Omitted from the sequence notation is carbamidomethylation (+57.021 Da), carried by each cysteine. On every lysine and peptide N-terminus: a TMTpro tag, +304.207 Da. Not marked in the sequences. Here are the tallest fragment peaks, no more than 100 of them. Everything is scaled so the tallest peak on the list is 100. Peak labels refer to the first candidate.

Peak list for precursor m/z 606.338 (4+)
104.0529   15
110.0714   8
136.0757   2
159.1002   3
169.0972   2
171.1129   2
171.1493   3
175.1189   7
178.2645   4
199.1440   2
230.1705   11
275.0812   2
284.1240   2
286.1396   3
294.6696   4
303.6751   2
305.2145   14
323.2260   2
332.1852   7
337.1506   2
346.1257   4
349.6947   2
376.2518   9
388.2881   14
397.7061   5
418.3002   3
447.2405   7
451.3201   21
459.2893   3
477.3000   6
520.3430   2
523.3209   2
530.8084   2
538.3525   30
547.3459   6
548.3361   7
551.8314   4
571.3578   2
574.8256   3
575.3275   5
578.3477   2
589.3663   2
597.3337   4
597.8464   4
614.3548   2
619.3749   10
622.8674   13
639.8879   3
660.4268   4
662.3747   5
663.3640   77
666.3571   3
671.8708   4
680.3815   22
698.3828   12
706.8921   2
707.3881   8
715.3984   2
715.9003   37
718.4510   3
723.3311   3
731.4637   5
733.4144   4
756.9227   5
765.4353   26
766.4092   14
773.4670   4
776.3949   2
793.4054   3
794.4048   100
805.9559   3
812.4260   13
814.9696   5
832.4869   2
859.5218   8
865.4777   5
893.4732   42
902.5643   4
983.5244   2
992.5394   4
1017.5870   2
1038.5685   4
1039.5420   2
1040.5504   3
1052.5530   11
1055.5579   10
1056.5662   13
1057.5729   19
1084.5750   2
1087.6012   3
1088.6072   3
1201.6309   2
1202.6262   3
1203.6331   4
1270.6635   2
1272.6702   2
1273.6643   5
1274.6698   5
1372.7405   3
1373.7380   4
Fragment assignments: 104.05 is imm M; 171.11 is VA internal; 171.15 is VV-CO internal; 199.14 is VV internal; 275.08 is NC internal; 286.14 is VAD internal; 305.21 is intact tag; 349.69 is y3^2+; 376.25 is b1; 451.32 is y1; 459.29 is b2-H2O; 477.30 is b2; 520.34 is y2-H2O; 538.35 is y2; 548.34 is DK internal; 578.35 is a3; 614.35 is y5-NH3^2+; 619.37 is ADK internal; 622.87 is y5^2+; 663.36 is b4; 671.87 is y6-NH3^2+; 680.38 is y6^2+; 698.38 is y3; 706.89 is y7-H2O^2+; 707.39 is y7-NH3^2+; 715.90 is y7^2+; 733.41 is ADKN internal; 756.92 is y8-NH3^2+; 765.44 is y8^2+; 766.41 is a5; 776.39 is b5-H2O; 794.40 is b5; 805.96 is b10^2+; 812.43 is y4; 814.97 is y9^2+; 865.48 is a6; 893.47 is b6; 992.54 is b7
ID: ATEGMVVADKNCSK
Match probability: 99%
Theoretical neutral mass: 2421.3178 Da | Matched intensity: 66% | Taxon: Mus musculus | Order not shown by the fragments: E3-G4

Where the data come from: The sample under study is from Mus musculus. Recorded for this sample: material: heart. Enzymatic digestion was performed using trypsin. Acquired on Orbitrap Fusion Lumos with HCD.